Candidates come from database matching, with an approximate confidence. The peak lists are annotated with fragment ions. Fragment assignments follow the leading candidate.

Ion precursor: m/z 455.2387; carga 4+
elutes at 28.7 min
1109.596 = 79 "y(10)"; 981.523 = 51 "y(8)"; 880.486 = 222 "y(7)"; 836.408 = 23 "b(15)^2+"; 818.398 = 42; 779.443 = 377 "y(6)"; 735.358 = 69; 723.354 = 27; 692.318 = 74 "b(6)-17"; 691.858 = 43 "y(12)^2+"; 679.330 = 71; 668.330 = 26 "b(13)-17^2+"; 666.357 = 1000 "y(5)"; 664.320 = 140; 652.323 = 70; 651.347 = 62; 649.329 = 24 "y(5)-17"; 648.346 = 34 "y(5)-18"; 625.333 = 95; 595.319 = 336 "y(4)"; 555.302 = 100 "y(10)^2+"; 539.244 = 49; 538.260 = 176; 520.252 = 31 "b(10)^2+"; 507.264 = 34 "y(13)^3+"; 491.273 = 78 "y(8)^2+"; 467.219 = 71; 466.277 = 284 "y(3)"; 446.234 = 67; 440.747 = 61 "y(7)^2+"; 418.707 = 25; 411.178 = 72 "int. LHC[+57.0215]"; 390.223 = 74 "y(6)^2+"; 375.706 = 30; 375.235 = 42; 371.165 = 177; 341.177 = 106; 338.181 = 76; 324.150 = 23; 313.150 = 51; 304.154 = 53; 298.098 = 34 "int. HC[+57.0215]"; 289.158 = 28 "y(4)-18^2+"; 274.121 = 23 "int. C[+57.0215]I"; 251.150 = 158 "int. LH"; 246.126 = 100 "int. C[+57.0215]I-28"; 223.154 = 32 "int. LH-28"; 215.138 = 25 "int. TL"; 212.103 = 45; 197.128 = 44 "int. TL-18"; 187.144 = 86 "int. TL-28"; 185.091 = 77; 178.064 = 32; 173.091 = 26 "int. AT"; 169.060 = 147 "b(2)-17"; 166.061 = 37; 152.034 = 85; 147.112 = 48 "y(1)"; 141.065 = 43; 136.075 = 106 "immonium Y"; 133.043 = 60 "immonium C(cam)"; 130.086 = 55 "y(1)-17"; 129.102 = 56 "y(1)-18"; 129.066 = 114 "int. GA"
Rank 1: GQLHC[+57.0215]IGATTLAEYRK
Confidence: near certain
Could also be: none in contention
Monoisotopic mass: 1816.9254 Da
Precursor error: +0.2 ppm
Share of listed intensity explained: 69%
Cleavages seen: 10 of 15
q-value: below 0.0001
From protein: Clp R domain-containing protein (SMACR_08097, A0A8S8ZQW4)
Order not fixed by the main ion series: G1-L3, C5-I6, G7-A8, Y14-R15

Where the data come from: Organism: Sordaria macrospora. Proteins were subjected to digestion with trypsin.